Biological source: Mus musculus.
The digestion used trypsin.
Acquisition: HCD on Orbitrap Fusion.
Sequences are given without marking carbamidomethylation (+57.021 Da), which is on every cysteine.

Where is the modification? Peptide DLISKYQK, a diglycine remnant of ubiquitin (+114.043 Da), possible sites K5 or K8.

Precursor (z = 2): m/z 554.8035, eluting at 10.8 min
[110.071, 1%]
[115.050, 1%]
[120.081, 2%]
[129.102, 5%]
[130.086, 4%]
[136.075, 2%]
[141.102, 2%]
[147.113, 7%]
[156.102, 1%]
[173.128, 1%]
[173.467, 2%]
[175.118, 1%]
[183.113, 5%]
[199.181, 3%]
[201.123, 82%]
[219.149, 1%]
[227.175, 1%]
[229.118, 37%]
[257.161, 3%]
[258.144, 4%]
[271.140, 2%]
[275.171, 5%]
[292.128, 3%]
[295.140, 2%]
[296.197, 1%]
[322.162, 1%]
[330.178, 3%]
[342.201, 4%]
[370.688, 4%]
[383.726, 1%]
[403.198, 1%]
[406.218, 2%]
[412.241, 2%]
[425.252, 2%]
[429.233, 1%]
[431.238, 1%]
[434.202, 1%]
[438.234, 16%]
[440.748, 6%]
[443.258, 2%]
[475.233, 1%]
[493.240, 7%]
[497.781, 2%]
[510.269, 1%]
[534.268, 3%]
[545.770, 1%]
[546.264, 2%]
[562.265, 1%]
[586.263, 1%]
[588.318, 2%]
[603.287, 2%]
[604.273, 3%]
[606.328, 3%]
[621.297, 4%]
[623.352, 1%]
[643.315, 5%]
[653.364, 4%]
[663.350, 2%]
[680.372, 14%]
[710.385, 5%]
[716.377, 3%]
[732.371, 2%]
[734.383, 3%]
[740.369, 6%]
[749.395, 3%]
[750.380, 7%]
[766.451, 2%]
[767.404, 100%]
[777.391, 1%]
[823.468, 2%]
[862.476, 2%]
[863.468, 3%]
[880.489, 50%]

DLISK[GG]YQK, with K5 as the site. K5 accounts for y1 at 147.113, y2 at 275.171 and y3 at 438.234, which K8 cannot do.

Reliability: confident
Explained peaks:
147.113	y1
275.171	y2
438.234	y3
680.372	y4
767.404	y5
880.489	y6
440.748	y6(2+)
229.118	b2
342.201	b3
429.233	b4
129.102	y1-H2O
130.086	y1-NH3
257.161	y2-H2O
258.144	y2-NH3
663.350	y4-NH3
749.395	y5-H2O
750.380	y5-NH3
862.476	y6-H2O
863.468	y6-NH3
653.364	b5-H2O
201.123	a2
199.181	internal-LI-CO
227.175	internal-LI
292.128	internal-YQ
330.178	internal-SK[GG]
425.252	internal-ISK[GG]-H2O
443.258	internal-ISK[GG]
475.233	internal-SK[GG]Y-H2O
493.240	internal-SK[GG]Y
534.268	internal-K[GG]YQ
606.328	internal-ISK[GG]Y
621.297	internal-SK[GG]YQ
136.075	imm(Y)